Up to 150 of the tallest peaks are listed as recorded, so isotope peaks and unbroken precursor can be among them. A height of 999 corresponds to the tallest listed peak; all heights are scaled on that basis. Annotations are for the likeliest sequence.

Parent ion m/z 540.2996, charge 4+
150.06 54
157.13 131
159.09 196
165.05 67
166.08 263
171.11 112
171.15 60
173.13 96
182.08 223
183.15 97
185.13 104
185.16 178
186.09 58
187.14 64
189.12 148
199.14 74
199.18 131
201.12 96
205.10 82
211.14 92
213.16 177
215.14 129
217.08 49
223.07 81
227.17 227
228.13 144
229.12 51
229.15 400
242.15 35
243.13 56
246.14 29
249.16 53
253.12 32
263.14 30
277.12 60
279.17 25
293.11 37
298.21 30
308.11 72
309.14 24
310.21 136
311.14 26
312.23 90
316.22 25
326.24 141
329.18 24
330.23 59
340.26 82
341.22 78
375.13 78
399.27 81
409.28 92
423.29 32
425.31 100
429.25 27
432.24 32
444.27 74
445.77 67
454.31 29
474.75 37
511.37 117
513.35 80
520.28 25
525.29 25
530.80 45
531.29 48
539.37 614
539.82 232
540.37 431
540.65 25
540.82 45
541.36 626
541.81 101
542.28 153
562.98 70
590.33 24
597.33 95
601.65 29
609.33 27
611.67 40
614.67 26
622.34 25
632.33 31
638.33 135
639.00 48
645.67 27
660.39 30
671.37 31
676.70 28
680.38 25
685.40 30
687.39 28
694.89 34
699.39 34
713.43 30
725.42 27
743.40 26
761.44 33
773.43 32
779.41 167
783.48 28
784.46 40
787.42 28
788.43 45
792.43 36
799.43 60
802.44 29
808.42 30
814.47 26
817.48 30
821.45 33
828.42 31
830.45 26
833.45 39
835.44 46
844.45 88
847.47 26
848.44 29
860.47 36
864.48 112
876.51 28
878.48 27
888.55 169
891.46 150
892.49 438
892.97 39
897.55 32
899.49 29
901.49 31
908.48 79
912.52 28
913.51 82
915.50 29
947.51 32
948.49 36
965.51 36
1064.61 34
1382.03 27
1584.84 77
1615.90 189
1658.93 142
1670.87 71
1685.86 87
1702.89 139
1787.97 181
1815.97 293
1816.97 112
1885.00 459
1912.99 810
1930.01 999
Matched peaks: 1930.01 = b16 | 1912.99 = b16-NH3 | 229.15 = y2 | 1815.97 = b15 | 159.09 = imm W | 1787.97 = a15 | 891.46 = b7 | 228.13 = b2 | 1816.97 = b15 isotope | 597.33 = y10-NH3 2+ | 211.14 = y2-H2O | 908.48 = b15 2+ | 341.22 = b3 | 562.98 = b14 3+ | 474.75 = b8 2+ | 965.51 = b16 2+ | 948.49 = b8 | 899.49 = y7 | 787.42 = b13 2+ | 525.29 = b13 3+
Rank 1: VQLQREHGPLTKWIENPI (0.90)
Theoretical neutral mass: 2157.1695 Da; Mass error: -0.1 ppm; Matched intensity: 26%; Cleavages seen: 9 of 17; Organism: Caenorhabditis elegans; Precursor neutral mass: 2157.169 Da; Residues whose order the peaks leave open: V1-Q2, Q4-H7, P9-T11, K12-W13, P17-I18

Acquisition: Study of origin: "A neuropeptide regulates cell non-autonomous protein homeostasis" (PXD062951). Sample source (organism): Caenorhabditis elegans. Recorded for this sample: material: whole worms (adult hermaphrodites); time: day 2 of adulthood; medium: liquid culture with E. coli OP50; extract: methanol/water/acetic acid peptide extract, delipidated, size-excluded, C18 desalted. There was no protease digestion in this experiment. Instrument of acquisition: Q Exactive.